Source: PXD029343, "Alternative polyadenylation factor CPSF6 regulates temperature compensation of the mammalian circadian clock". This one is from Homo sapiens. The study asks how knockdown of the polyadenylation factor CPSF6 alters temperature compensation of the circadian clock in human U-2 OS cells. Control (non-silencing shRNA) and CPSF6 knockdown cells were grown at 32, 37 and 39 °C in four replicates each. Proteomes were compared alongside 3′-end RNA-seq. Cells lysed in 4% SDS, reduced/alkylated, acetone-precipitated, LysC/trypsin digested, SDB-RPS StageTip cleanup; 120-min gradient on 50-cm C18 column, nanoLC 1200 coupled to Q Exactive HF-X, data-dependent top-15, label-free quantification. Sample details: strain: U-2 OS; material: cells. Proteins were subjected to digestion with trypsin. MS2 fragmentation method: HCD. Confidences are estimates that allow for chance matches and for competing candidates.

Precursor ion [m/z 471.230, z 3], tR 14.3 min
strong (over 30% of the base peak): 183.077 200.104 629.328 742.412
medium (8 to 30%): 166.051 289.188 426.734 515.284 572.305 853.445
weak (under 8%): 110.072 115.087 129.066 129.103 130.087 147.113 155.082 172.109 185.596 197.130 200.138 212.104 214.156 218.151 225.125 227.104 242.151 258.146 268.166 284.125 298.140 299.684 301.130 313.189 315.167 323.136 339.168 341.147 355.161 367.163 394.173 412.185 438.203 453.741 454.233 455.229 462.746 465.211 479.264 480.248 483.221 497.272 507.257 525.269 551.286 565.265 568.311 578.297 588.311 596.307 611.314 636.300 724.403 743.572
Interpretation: KEEKNM(ox)EVNM(ox)K (confidence 90%)
Formula: C56H98N16O22S2
Calculated monoisotopic mass: 1410.6483 Da
Bonds covered: 6 of 10
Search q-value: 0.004
Organism: Homo sapiens
Residues the ladder does not order: K1-E2, E3-K4, V8-M10
Matched peaks:
147.113 → y1
507.257 → y4
636.300 → y5
258.146 → b2
515.284 → b4
629.328 → b5
315.167 → b5++
129.103 → y1-H2O
130.087 → y1-NH3
497.272 → b4-H2O
611.314 → b5-H2O
Likely also present: AQLGGPEAAK (2+), giving b2 200.104, y2 218.151, y3 289.188, b3 313.189, y6 572.305, y8 742.412